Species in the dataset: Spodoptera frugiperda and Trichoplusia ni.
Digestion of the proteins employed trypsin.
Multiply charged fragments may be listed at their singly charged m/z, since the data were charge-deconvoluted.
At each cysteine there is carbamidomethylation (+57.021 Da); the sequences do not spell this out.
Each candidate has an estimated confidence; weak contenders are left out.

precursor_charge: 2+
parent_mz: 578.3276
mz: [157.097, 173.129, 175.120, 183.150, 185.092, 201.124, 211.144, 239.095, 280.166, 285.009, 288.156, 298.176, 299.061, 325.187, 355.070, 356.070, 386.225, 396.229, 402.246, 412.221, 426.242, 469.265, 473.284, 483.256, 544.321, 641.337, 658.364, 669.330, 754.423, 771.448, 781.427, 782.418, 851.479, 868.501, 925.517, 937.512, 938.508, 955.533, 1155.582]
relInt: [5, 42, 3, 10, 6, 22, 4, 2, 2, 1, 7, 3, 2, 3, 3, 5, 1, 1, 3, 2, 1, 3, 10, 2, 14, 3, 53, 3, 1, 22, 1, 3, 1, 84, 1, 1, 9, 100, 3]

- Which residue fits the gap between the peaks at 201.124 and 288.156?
  Gap of 87.032 observed, consistent with residue mass 87.032 for serine (S).

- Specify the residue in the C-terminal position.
  The residue is arginine (R).

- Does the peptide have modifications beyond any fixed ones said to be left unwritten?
  None to report.

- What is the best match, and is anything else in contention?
  TVSPINAANLR, high, 99%

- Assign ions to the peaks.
  int(SP-28) (157.097); a2 (173.129); y1 (175.120); int(PI-28) (183.150); int(SP) (185.092); b2 (201.124); int(PI) (211.144); int(SPI-18) (280.166); b3 (288.156); int(SPI) (298.176); int(PIN) (325.187); y7^2+ (386.225); y3 (402.246); int(SPIN) (412.221); y8-17^2+ (426.242); y9-18^2+ (469.265); y4 (473.284); y5 (544.321); y6-17 (641.337); y6 (658.364); y7 (771.448); y8-17 (851.479); y8 (868.501); y9-17 (938.508); y9 (955.533)

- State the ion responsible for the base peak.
  m/z 955.533 corresponds to y9, i.e. the last 9 residues (SPINAANLR), charge 1+.

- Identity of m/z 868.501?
  What appears at m/z 868.501 is y8, namely the last 8 residues (PINAANLR), charge 1+.